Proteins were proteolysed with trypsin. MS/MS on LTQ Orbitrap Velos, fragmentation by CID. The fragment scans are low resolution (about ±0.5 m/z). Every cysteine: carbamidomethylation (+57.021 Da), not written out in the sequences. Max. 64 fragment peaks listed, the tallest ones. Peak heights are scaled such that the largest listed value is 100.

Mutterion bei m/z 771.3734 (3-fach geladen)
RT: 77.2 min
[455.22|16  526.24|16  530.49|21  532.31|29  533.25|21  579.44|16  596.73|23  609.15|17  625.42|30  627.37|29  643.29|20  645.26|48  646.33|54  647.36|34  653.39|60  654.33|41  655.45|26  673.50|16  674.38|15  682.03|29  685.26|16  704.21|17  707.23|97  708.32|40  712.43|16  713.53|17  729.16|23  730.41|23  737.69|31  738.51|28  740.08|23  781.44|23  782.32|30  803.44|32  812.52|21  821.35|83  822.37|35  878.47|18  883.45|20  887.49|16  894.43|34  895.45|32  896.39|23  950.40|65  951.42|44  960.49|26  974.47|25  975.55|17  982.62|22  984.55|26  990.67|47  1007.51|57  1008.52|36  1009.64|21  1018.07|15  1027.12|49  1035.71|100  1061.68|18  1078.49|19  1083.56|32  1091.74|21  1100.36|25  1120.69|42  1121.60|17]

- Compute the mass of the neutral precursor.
  2311.098 Da. Working: subtract the proton mass 1.00728 from the m/z, then multiply by 3.

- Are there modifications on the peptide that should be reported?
  Negative.

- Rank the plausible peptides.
  IEAQEHLWLNQENPNYWK, 99%

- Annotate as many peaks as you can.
  596.73  y9 2+
653.39  y10 2+
682.03  b11 2+
707.23  y5
821.35  y6 or b7
950.40  y7
951.42  y7 M+1
990.67  b16 2+
1007.51  b8
1008.52  b8 M+1
1035.71  y16 2+
1078.49  y8
1083.56  b17 2+
1120.69  b9
1121.60  b9 M+1

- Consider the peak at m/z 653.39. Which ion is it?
  At m/z 653.39: y10 2+, corresponding to the last 10 residues (LNQENPNYWK), charge 2+.

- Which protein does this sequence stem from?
  5-deoxy-glucuronate isomerase (mhp151, Q601Q0, Mesomycoplasma hyopneumoniae), residues 246 to 263.

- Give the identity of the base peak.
  Ion y16 2+ is the peak at m/z 1035.71: the last 16 residues (AQEHLWLNQENPNYWK), charge 2+.